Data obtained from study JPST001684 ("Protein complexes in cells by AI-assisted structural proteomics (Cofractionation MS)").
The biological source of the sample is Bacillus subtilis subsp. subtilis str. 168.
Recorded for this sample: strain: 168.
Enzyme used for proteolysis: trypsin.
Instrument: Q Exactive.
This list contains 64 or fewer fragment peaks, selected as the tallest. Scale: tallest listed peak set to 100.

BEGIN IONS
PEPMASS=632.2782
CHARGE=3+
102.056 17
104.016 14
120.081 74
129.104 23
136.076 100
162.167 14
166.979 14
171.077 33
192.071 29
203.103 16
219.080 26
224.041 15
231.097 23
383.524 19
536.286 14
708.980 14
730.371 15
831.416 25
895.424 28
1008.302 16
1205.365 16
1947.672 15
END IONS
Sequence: DMQDSFYITEETLM(ox)R
Match confidence: 0.60
Measured neutral mass: 1893.813 Da
Explained peaks: 536.29 (y4) | 895.42 (y7) | 730.37 (y6-64) | 831.42 (y7-64) | 219.08 (a2) | 203.10 (int TE-28) | 231.10 (int TE) | 102.06 (imm E) | 120.08 (imm F) | 136.08 (imm Y)